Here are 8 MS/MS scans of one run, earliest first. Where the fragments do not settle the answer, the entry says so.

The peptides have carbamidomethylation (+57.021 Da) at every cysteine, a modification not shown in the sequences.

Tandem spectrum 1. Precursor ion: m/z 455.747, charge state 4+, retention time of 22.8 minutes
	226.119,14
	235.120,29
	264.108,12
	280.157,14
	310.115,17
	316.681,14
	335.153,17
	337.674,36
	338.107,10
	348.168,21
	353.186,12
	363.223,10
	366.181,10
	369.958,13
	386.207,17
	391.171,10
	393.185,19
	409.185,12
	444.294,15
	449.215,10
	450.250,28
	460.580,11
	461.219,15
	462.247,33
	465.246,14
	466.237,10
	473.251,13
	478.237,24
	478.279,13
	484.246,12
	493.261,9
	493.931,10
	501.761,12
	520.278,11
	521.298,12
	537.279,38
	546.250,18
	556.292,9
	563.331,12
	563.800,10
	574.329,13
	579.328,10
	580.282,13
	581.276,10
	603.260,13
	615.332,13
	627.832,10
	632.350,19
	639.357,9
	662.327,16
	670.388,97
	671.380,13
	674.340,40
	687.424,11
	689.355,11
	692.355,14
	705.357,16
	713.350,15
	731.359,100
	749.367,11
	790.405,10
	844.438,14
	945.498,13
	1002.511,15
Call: unidentified

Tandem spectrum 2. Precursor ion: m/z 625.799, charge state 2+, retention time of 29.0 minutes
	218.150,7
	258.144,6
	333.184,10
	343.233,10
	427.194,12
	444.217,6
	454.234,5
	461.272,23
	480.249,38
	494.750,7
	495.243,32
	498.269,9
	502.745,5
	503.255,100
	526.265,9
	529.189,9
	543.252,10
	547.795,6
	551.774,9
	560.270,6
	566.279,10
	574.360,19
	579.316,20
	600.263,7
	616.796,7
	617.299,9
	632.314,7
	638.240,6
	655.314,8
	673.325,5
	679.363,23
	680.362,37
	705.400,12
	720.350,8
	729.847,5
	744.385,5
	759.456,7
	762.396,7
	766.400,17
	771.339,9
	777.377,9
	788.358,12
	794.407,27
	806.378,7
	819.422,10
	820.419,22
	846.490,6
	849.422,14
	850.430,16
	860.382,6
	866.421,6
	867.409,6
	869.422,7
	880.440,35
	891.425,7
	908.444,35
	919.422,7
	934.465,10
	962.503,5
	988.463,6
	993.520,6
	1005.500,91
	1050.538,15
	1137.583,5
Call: MNPNNTVFDAK
Probability: 0.99
Labelled peaks:
y2: 218.150
y3: 333.184
int. PNNT: 427.194
y4: 480.249
y9++: 503.255
int. PNNTV: 526.265
y10++: 560.270
y5: 579.316
p-H2O++: 616.796
p-H2O++ iso1: 617.299
y6: 680.362
b7: 771.339
y7-NH3: 777.377
y7: 794.407
y8-NH3: 891.425
y8: 908.444
y9-NH3: 988.463
y9: 1005.500

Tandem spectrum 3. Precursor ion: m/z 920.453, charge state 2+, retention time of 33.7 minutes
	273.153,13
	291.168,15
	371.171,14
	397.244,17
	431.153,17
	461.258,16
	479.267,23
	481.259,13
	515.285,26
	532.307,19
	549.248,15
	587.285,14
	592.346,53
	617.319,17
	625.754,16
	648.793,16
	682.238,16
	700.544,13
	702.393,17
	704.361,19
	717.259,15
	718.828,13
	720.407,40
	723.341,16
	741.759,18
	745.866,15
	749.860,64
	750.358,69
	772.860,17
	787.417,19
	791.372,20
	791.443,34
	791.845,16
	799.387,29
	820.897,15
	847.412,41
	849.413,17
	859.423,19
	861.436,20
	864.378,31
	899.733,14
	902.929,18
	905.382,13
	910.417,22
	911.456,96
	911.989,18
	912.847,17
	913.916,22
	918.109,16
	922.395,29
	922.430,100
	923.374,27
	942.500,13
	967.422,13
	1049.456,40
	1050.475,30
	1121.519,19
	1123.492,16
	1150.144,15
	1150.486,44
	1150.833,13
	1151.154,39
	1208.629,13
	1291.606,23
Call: EIVHLQAGQCGN(+0.98)QIGSK
Probability: 0.45
Alternatives: EIVHIQAGQCGN(+0.98)QIGSK - 0.45
Mass alone cannot separate the I and L versions.
Labelled peaks under the best match:
y3-H2O: 273.153
y3: 291.168
b4-H2O: 461.258
b4: 479.267
y5-NH3: 515.285
y5: 532.307
b5: 592.346
b6-H2O: 702.393
y7: 704.361
b13++: 718.828
b6: 720.407
y14++: 749.860
y14++ iso1: 750.358
b7: 791.443
y15++: 799.387
b16++: 847.412
y8: 864.378
p-H2O++: 911.456
y10: 1049.456

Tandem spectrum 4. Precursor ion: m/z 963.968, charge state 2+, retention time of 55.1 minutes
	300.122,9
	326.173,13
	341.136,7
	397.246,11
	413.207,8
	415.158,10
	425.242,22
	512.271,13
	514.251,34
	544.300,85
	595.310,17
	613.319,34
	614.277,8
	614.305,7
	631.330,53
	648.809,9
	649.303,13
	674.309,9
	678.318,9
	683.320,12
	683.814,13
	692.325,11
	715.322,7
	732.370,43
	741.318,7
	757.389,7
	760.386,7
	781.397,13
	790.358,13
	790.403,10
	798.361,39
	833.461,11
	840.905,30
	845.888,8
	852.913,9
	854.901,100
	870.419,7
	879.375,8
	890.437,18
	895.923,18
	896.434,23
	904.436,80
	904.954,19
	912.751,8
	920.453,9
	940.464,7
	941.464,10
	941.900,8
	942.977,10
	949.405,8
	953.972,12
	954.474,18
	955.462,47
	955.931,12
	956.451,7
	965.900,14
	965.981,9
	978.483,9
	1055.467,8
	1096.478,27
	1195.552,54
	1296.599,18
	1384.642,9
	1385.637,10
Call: NDANPQTHAFVTSPDLVT
Probability: 0.99
Labelled peaks:
int. SPD: 300.122
int. PDL: 326.173
int. SPDL: 413.207
b4: 415.158
int. PDLV: 425.242
y5: 544.300
y6-H2O: 613.319
y6: 631.330
b12++: 648.809
b13-H2O++: 683.320
b13-NH3++: 683.814
b13++: 692.325
y7: 732.370
b7: 741.318
b15++: 798.361
b16-H2O++: 845.888
b16++: 854.901
b17-NH3++: 895.923
b17++: 904.436
b9: 949.405
p-NH3++: 955.462
b10: 1096.478
b11: 1195.552
b12: 1296.599

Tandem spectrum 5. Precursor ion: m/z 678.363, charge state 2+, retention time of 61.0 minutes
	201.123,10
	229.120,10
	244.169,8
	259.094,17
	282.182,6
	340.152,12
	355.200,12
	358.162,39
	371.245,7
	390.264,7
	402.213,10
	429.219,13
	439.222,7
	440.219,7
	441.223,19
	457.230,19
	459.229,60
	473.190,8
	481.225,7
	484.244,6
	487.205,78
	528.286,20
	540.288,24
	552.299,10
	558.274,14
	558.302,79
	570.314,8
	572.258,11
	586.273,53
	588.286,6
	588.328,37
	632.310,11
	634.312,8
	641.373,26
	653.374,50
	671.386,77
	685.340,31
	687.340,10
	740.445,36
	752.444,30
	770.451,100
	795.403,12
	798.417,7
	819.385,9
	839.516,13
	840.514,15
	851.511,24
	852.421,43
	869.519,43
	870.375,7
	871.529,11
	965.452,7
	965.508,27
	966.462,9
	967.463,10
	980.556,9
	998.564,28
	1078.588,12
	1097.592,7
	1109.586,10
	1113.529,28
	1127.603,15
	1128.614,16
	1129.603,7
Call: DIEEVVLVGGST(-18.01)R
Probability: 0.50
Alternatives: DIEEVVLVGGS(-18.01)TR - 0.35
Localization is not certain.
Labelled peaks under the best match:
a2: 201.123
b2: 229.120
int. EE: 259.094
b3-H2O: 340.152
b3: 358.162
y4: 402.213
y5-H2O: 441.223
int. EEVV: 457.230
y5: 459.229
b4: 487.205
y6-H2O: 540.288
a5: 558.274
y6: 558.302
b5: 586.273
y7-H2O: 653.374
y7: 671.386
b6: 685.340
y8-H2O: 752.444
y8: 770.451
b7: 798.417
y9-H2O: 851.511
y9: 869.519
y10-H2O: 980.556
y10: 998.564
y11-H2O: 1109.586
y11: 1127.603
y11 iso1: 1128.614

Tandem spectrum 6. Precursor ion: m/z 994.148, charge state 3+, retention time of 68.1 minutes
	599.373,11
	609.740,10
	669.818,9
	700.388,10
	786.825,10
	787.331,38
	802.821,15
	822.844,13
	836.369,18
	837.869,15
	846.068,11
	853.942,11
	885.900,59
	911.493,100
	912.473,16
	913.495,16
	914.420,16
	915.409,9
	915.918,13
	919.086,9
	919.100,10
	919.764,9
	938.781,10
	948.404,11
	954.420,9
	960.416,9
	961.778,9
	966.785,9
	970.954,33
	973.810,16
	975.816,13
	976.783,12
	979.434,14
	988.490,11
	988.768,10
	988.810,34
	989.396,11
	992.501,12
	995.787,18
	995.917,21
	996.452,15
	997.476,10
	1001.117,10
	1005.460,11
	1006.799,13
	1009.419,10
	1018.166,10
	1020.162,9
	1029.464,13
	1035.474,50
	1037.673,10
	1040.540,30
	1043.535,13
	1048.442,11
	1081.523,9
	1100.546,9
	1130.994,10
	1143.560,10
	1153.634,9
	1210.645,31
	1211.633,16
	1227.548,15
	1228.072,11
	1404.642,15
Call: ILSDVCHSFTDHCVVGIEPNTPILTK(+27.99)
Probability: 0.35
Labelled peaks:
y5: 599.373
b13++: 786.825
b14++: 836.369
b15++: 885.900
b16++: 914.420
b17++: 970.954
p-NH3+++: 988.490
b18++: 1035.474
y10: 1153.634
y11: 1210.645

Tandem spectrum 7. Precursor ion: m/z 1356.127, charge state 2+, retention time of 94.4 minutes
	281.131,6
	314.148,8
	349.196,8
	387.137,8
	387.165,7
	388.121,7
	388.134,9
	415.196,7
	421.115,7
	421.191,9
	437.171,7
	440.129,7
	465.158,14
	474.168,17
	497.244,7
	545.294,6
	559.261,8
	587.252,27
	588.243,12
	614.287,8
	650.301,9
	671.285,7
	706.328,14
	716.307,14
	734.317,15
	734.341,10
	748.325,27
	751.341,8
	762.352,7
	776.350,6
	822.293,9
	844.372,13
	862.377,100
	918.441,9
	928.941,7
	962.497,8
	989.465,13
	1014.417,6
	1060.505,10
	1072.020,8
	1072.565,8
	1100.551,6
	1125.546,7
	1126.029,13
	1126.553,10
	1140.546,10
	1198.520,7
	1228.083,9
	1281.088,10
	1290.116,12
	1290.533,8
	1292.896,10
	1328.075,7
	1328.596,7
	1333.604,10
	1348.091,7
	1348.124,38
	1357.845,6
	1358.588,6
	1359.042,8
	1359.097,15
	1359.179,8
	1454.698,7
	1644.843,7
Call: CPESLFQPSFLGMEVAGIHETTFN
Probability: 0.90
Labelled peaks:
b3: 387.137
b4: 474.168
a5: 559.261
b5: 587.252
a6: 706.328
b6-H2O: 716.307
b6: 734.317
y6: 748.325
y14-NH3++: 751.341
b7-H2O: 844.372
b7: 862.377
y8: 918.441
y9: 989.465
b23-H2O++: 1281.088
b23++: 1290.116

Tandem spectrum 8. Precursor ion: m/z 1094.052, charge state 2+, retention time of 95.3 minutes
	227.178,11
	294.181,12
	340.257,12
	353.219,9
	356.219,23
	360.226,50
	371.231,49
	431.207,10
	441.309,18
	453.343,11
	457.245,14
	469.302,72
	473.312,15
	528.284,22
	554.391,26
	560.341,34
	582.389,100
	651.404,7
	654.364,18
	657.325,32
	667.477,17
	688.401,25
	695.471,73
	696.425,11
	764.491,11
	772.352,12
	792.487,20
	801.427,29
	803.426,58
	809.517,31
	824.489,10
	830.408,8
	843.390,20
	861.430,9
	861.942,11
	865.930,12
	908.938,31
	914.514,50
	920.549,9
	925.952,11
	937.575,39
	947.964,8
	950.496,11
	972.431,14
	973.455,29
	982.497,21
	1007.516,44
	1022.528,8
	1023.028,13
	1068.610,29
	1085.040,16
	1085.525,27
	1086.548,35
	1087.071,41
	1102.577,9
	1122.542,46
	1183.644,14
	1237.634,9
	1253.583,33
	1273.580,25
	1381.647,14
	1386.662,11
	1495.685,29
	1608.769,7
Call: no reliable match

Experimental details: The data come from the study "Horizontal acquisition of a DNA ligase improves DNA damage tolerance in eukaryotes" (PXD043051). This one is from Adineta vaga. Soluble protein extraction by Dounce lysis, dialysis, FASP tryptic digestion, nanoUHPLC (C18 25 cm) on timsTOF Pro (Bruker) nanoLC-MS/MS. Recorded for this sample: material: whole animal soluble protein extract. Proteins were proteolysed with trypsin. For these measurements the instrument was timsTOF Pro.